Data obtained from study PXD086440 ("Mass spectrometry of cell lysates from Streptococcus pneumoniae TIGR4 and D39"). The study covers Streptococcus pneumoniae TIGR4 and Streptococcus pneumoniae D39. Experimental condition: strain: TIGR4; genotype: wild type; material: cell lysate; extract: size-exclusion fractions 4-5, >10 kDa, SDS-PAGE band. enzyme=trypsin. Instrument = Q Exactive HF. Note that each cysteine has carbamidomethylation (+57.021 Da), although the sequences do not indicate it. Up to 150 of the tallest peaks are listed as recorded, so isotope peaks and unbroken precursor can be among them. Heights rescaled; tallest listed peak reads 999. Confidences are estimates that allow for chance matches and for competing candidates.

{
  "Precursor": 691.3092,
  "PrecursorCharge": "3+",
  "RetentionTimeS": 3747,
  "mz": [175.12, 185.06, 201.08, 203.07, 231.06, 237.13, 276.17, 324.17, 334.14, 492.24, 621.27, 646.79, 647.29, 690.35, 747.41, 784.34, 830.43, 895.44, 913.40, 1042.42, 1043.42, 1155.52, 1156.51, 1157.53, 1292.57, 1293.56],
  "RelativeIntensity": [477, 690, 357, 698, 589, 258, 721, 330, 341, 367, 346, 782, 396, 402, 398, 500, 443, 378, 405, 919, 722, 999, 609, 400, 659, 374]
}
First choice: DDVYTSVHLEEYESETR (99%)
Mods: none | Calculated monoisotopic mass: 2070.9018 Da | Precursor mass error: +1.9 ppm | Share of listed intensity explained: 65% | Bonds covered: 10 of 16 | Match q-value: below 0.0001 | Protein: DNA-directed RNA polymerase subunit beta (rpoB, Q04IK6) | Protein's organism: Streptococcus pneumoniae | Observed mass: 2070.906 Da | Stretches of unproven order: V3-V7, S14-E15
Fragment matches:
- y1, 175.12
- y2, 276.17
- y4, 492.24
- y5, 621.27
- y6, 784.34
- y7, 913.40
- y8, 1042.42
- y9, 1155.52
- y10, 1292.57
- y10++, 646.79
- b2, 231.06
- a2, 203.07
- int VH, 237.13
- y10++ isotope, 647.29
- y8 isotope, 1043.42